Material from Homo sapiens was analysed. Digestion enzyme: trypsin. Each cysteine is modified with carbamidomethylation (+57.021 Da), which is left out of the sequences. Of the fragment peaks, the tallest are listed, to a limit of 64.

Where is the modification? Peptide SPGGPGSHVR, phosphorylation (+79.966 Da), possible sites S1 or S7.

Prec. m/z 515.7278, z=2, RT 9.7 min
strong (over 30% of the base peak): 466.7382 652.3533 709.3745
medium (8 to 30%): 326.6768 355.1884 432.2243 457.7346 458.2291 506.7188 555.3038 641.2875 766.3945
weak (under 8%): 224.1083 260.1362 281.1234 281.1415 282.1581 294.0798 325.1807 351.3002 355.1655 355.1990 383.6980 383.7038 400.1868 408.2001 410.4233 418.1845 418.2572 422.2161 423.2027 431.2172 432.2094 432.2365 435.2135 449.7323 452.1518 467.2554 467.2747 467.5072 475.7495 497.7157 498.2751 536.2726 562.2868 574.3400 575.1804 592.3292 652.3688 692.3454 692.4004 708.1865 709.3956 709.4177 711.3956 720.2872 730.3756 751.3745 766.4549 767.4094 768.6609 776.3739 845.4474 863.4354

What is seen for y6 at 652.3533, y7 at 709.3745 and y8 at 766.3945 fits S1 and does not fit S7. The modification resides on S1; written in full, S(ph)PGGPGSHVR.

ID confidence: 0.99
Peak annotations:
- b4-H3PO4, 281.1234
- a3, 294.0798
- y6^2+, 326.6768
- y7^2+, 355.1884
- y8^2+, 383.7038
- y9^2+, 432.2243
- p-H3PO4^2+, 466.7382
- y4, 498.2751
- p-H2O^2+, 506.7188
- y5, 555.3038
- y6, 652.3533
- y7-NH3, 692.3454
- y7, 709.3745
- y8, 766.3945
- y9-H2O, 845.4474
- y9, 863.4354